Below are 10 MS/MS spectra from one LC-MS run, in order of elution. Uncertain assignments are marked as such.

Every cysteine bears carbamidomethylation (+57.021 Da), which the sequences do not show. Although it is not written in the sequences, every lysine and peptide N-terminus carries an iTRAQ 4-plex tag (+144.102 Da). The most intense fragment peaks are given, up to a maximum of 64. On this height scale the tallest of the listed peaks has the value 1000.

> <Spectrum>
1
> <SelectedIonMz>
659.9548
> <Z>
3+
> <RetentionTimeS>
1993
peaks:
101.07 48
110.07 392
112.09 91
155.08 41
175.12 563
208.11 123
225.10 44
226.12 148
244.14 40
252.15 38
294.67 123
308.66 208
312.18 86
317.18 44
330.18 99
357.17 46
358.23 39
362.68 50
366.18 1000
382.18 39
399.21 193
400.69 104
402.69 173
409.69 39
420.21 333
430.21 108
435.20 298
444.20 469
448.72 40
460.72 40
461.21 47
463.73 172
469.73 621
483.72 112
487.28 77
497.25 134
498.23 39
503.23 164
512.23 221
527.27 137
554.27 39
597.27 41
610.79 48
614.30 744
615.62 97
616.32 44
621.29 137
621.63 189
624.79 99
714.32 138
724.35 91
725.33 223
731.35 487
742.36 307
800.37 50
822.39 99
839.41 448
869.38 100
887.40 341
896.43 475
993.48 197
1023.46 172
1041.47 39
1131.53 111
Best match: GREEDSS[Phospho]PGPQSQSHR
Match probability: 75%
Close rivals: GREEDS[Phospho]SPGPQSQSHR (25%)
Ion assignments (first sequence): immonium Q (101.07), immonium H (110.07), immonium R-NH3 (112.09), int. PG (155.08), y1 (175.12), int. SH (225.10), int. PQ (226.12), b3^2 (244.14), b4^2 (308.66), y2 (312.18), b5-H2O^2 (357.17), b2 (358.23), y6-H2O^2 (362.68), b5^2 (366.18), y3-NH3 (382.18), y3 (399.21), b6-H2O^2 (400.69), b6^2 (409.69), y7^2 (420.21), b7-H3PO4^2 (444.20), y8^2 (448.72), b3 (487.28), y9^2 (497.25), y4 (527.27), y5-NH3 (597.27), y5 (614.30), b4 (616.32), b5-NH3 (714.32), y6-H2O (724.35), y6-NH3 (725.33), b5 (731.35), y6 (742.36), b6-H2O (800.37), y7-NH3 (822.39), y7 (839.41), b7-H3PO4 (887.40), y8 (896.43), y9 (993.48), b9-H3PO4 (1041.47)

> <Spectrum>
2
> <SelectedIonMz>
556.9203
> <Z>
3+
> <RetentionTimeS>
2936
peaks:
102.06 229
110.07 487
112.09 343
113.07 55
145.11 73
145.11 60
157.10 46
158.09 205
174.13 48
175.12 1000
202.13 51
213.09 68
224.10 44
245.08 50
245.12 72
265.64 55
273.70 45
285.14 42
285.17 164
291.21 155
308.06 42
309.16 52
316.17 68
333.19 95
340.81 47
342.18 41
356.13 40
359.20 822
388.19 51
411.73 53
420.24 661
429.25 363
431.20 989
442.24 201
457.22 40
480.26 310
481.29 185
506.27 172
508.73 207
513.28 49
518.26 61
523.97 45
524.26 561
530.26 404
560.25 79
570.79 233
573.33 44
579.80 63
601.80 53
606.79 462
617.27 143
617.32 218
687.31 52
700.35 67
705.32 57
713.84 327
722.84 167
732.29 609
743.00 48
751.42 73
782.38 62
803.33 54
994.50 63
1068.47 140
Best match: GGGDEGDAGRLT[Phospho]PSR
Match probability: 99%
Close rivals: none
Elemental formula: C60[13C]3H106N22[15N]O28P
Protein match: FERM domain-containing protein 4A (Frmd4a, Q8BIE6)
Residues: 867-881
Ion assignments: immonium E (102.06), immonium R-NH3 (112.09), whole tag (145.11), y1-NH3 (158.09), a1 (174.13), y1 (175.12), b1 (202.13), int. DE (245.08), y2-NH3 (245.12), int. AGR (285.17), b3 (316.17), y3-NH3 (342.18), y3 (359.20), y8-H3PO4^2 (420.24), b4 (431.20), y4-H3PO4 (442.24), y10-H3PO4^2 (506.27), b10^2 (508.73), precursor-H3PO4^3 (524.26), b5 (560.25), y11-H3PO4^2 (570.79), b12-H3PO4^2 (606.79), b6 (617.27), b7 (732.29), b8 (803.33)

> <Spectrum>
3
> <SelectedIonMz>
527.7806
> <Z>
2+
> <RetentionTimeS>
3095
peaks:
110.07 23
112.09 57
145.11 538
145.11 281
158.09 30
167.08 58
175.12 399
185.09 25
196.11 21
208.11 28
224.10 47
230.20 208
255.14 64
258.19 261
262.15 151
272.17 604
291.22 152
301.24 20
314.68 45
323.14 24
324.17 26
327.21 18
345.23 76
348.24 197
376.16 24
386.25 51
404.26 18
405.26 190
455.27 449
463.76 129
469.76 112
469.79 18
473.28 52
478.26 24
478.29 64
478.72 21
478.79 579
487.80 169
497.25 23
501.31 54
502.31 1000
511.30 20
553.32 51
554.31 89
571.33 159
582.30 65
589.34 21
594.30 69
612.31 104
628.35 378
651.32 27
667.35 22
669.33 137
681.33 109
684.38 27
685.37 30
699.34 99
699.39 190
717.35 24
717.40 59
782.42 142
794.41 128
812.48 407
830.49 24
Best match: LAGS[Phospho]PGGK
Match probability: 99%
Close rivals: none
Elemental formula: C37[13C]6H76N11[15N]2O15P
Protein match: HEAT repeat-containing protein 5A (Heatr5a, Q5PRF0)
Residues: 1701-1708
Ion assignments: whole tag (145.11), a1 (230.20), b1 (258.19), y1 (291.22), a2 (301.24), y6-H3PO4^2 (314.68), y2 (348.24), b3 (386.25), y3 (405.26), b4-H3PO4 (455.27), precursor-H3PO4^2 (478.79), y4 (502.31), y5-H3PO4 (571.33), y6-H3PO4 (628.35), y7-H3PO4 (699.39)

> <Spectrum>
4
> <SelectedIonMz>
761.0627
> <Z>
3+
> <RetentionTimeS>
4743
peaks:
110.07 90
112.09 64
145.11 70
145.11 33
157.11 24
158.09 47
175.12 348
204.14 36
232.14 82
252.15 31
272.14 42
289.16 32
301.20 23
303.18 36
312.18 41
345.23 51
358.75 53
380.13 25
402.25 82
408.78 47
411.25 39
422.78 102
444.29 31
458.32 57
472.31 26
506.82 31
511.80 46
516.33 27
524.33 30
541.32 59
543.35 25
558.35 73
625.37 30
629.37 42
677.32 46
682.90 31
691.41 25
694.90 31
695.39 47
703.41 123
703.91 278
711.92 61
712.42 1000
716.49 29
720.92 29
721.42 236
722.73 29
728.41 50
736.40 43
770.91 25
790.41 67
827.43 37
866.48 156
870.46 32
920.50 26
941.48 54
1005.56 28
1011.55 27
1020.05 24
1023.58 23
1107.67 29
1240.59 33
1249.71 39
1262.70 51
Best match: SIVKQVS[Phospho]TENDSTLVHR
Match probability: 90%
Close rivals: SIVKQVST[Phospho]ENDSTLVHR (10%)
Elemental formula: C88[13C]6H162N27[15N]2O34P
Protein match: E3 ubiquitin-protein ligase MYCBP2 (Mycbp2, Q7TPH6)
Residues: 1615-1631
Ion assignments (first sequence): immonium H (110.07), immonium R-NH3 (112.09), whole tag (145.11), y1-H2O (157.11), y1-NH3 (158.09), y1 (175.12), a1 (204.14), b1 (232.14), y2 (312.18), b2 (345.23), b4^2 (358.75), y3 (411.25), b5^2 (422.78), b3 (444.29), b6^2 (472.31), b7-H3PO4^2 (506.82), y4 (524.33), y5 (625.37), y6-NH3 (695.39), y6 (712.42), b4 (716.49), precursor-H3PO4^3 (728.41), b11-H3PO4^2 (736.40), y7 (827.43), y14-H3PO4^2 (870.46), y8 (941.48), y11-H3PO4 (1240.59)

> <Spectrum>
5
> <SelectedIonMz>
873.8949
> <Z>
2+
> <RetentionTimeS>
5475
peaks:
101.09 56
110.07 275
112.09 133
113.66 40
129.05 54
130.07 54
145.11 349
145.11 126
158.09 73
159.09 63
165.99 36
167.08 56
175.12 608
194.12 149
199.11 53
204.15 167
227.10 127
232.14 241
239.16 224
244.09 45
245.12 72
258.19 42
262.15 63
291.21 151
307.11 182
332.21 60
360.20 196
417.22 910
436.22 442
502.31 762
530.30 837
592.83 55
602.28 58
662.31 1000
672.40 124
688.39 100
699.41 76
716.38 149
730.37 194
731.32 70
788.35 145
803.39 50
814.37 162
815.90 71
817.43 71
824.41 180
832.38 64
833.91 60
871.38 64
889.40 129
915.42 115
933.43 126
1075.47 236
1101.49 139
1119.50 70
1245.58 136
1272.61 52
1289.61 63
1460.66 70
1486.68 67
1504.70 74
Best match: SQGLWTTS[Phospho]PESSSR
Match probability: 95%
Close rivals: none
Elemental formula: C67[13C]3H112N20[15N]O29P
Protein match: Rho GTPase-activating protein 42 (Arhgap42, B2RQE8)
Residues: 642-655
Ion assignments: immonium R-NH3 (112.09), whole tag (145.11), y1-NH3 (158.09), immonium W (159.09), y1 (175.12), int. PE-CO (199.11), a1 (204.15), int. PE (227.10), b1 (232.14), y2-NH3 (245.12), y2 (262.15), a2 (332.21), b2 (360.20), b3 (417.22), y4 (436.22), a4 (502.31), b4 (530.30), y6 (662.31), b5 (716.38), y7-H3PO4 (731.32), b6 (817.43), y8-H3PO4 (832.38), y9-H3PO4 (933.43), y10-H3PO4 (1119.50), y12-H3PO4 (1289.61)

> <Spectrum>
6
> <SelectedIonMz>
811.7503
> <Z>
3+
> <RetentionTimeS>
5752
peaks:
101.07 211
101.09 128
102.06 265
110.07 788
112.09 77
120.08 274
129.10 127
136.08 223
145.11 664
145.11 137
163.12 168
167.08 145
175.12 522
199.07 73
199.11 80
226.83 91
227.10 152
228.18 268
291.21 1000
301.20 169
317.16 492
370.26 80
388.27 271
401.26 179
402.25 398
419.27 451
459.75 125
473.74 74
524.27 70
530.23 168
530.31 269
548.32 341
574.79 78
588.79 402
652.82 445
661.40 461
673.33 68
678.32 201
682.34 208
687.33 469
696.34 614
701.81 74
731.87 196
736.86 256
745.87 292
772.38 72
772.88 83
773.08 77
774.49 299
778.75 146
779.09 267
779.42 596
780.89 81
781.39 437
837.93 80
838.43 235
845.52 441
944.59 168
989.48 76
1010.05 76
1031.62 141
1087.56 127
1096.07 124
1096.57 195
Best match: GDSGS[Phospho]GSKTEQSVALLEQK
Match probability: 55%
Close rivals: GDS[Phospho]GSGSKTEQSVALLEQK (35%); GDSGSGS[Phospho]KTEQSVALLEQK (10%)
Protein match: Microtubule-actin cross-linking factor 1, isoforms 6/7 (Macf1, Q69ZZ9)
Residues: 2323-2341
Ion assignments (first sequence): immonium Q (101.07), immonium E (102.06), whole tag (145.11), y1 (291.21), b2 (317.16), y2-H2O (401.26), y2-NH3 (402.25), y2 (419.27), b8-H3PO4^2 (473.74), b9-H3PO4^2 (524.27), b5-H3PO4 (530.23), y3-H2O (530.31), y3 (548.32), b10-H3PO4^2 (588.79), b11-H3PO4^2 (652.82), y4 (661.40), b12-H3PO4^2 (696.34), b11^2 (701.81), b13-H3PO4^2 (745.87), y5 (774.49), precursor-H3PO4^3 (779.09), precursor-H3PO4^3 isotope (779.42), b14-H3PO4^2 (781.39), b15-H3PO4^2 (837.93), y6 (845.52), y7 (944.59), y17-H3PO4^2 (1010.05), y8 (1031.62)

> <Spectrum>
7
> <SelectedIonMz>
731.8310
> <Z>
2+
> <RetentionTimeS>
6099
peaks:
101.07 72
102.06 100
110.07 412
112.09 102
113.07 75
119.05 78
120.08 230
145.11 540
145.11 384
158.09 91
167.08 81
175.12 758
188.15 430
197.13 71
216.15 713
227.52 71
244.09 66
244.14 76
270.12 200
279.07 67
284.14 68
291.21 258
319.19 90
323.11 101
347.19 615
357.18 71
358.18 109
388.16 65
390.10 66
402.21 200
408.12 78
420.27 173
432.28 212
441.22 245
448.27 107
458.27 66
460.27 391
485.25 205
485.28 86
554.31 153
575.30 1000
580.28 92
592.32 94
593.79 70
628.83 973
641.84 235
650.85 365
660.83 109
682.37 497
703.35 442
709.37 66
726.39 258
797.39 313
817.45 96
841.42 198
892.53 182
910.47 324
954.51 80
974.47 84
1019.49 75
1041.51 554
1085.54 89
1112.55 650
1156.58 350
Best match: AMLDQLM[Oxidation]GTS[Phospho]R
Match probability: 90%
Close rivals: AMLDQLM[Oxidation]GT[Phospho]SR (5%)
Elemental formula: C53[13C]3H100N16[15N]O22PS2
Protein match: Putative RNA-binding protein Luc7-like 2 (Luc7l2, Q7TNC4)
Residues: 9-19
Ion assignments (first sequence): immonium Q (101.07), immonium R-NH3 (112.09), whole tag (145.11), y1-NH3 (158.09), y1 (175.12), a1 (188.15), b1 (216.15), y2-H3PO4 (244.14), a2 (319.19), b2 (347.19), int. LDQ (357.18), y4-H3PO4 (402.21), a3 (432.28), b3 (460.27), b4 (575.30), b5 (703.35)

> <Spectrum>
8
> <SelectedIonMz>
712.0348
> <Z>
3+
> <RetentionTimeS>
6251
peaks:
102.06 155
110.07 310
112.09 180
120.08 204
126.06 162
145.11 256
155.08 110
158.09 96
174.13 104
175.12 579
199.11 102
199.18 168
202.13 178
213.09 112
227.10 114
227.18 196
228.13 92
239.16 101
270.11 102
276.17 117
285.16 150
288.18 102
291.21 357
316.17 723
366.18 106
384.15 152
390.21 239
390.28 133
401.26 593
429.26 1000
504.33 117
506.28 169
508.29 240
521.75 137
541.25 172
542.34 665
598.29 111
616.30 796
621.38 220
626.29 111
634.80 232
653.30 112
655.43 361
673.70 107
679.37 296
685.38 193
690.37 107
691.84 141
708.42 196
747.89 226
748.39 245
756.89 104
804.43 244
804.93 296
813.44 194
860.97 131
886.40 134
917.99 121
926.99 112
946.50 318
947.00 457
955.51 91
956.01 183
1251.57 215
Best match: GNIILIPERSNS[Phospho]PENTR
Match probability: 90%
Close rivals: GNIILIPERS[Phospho]NSPENTR (5%)
Elemental formula: C84[13C]3H149N27[15N]O32P
Protein match: Phospholipid phosphatase-related protein type 4 (Plppr4, Q7TME0)
Residues: 735-751
Ion assignments (first sequence): immonium E (102.06), immonium R-NH3 (112.09), whole tag (145.11), y1-NH3 (158.09), a1 (174.13), y1 (175.12), int. PE-CO (199.11), int. II-CO (199.18), b1 (202.13), int. PE (227.10), int. II (227.18), int. NI (228.13), y2 (276.17), a2 (288.18), b2 (316.17), y3 (390.21), a3 (401.26), b3 (429.26), y9-H3PO4^2 (521.75), b4 (542.34), y5-H2O (598.29), y5 (616.30), y11-H3PO4^2 (634.80), b5 (655.43), precursor-H3PO4^3 (679.37), y13-H3PO4^2 (747.89), y13-H3PO4^2 isotope (748.39), y14-H3PO4^2 (804.43), y14-H3PO4^2 isotope (804.93), y15-H3PO4^2 (860.97), y8-H3PO4 (886.40), y16-H3PO4^2 (917.99)

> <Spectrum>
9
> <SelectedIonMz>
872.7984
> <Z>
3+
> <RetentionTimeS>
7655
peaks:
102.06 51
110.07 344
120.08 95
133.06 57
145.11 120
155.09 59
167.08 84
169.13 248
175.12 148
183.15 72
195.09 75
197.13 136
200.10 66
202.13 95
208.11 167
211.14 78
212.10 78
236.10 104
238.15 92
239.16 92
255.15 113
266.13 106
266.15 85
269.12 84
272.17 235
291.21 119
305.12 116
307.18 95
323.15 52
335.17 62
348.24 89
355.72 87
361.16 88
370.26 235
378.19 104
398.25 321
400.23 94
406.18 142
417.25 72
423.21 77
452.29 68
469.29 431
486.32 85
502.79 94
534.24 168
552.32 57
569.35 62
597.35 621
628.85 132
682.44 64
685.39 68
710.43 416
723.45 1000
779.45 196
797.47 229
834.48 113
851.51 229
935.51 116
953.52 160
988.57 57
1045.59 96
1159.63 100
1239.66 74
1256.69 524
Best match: GPVAQLSSS[Phospho]PVLPNGHQPLLQPR
Match probability: 80%
Close rivals: GPVAQLSS[Phospho]SPVLPNGHQPLLQPR (15%)
Protein match: WASH complex subunit 2 (Washc2, Q6PGL7)
Residues: 1059-1081
Ion assignments (first sequence): immonium H (110.07), whole tag (145.11), int. PV-CO (169.13), y1 (175.12), int. LP-CO (183.15), int. GH (195.09), int. PV (197.13), int. AQ (200.10), b1 (202.13), int. LP (211.14), int. PN (212.10), y2-NH3 (255.15), int. HQ (266.13), int. PNG (269.12), y2 (272.17), int. GHQ (323.15), a3 (370.26), b3 (398.25), y3 (400.23), int. PNGH (406.18), int. QPLL (452.29), b4 (469.29), int. PNGHQ (534.24), a5 (569.35), b5 (597.35), y11^2 (628.85), a6 (682.44), y12^2 (685.39), b6 (710.43), y6 (723.45), b7-H2O (779.45), b7 (797.47), y7-NH3 (834.48), y7 (851.51), b9-H3PO4 (953.52), y8 (988.57), y9 (1045.59), y10 (1159.63), y11-NH3 (1239.66), y11 (1256.69)

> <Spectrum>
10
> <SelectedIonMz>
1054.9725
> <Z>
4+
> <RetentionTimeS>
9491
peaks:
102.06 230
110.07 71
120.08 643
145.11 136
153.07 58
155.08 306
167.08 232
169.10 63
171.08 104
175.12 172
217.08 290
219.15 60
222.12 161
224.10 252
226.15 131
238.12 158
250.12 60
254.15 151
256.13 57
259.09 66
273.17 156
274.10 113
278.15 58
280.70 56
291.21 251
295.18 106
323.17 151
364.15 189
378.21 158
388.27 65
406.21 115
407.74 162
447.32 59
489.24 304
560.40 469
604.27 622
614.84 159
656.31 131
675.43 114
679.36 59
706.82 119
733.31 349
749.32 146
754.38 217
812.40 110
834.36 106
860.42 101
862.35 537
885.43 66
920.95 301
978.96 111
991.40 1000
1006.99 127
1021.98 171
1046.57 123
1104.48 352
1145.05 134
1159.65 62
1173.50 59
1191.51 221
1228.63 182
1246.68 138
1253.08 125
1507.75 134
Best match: SQEDEEEISTS[Phospho]PGVSEFVSDAFDTCSLNQEDLRK
Match probability: 90%
Close rivals: none
Elemental formula: C167[13C]6H271N44[15N]2O72PS
Protein match: Synapse-associated protein 1 (Syap1, Q9D5V6)
Residues: 273-306
Ion assignments: immonium E (102.06), immonium F (120.08), whole tag (145.11), int. PG (155.08), int. SE (217.08), int. PGV (254.15), int. EE (259.09), int. SDA (274.10), y3^2 (280.70), y1 (291.21), int. SEF (364.15), y2 (447.32), b3 (489.24), y3 (560.40), b4 (604.27), y9-H2O^2 (614.84), y4 (675.43), b5 (733.31), y11^2 (754.38), a6 (834.36), b6 (862.35), y13^2 (885.43), y14^2 (920.95), b7 (991.40), y16^2 (1021.98), y7 (1046.57), b8 (1104.48), y18^2 (1145.05), y8 (1159.65), b9-H2O (1173.50), b9 (1191.51), y9 (1246.68), y20^2 (1253.08), y11 (1507.75)

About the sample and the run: Source organism: Mus musculus. Sample conditions: material: primary astrocytes; extract: singly phosphorylated peptides; fraction: 2. Digestion of the proteins employed trypsin. Instrument: Q Exactive.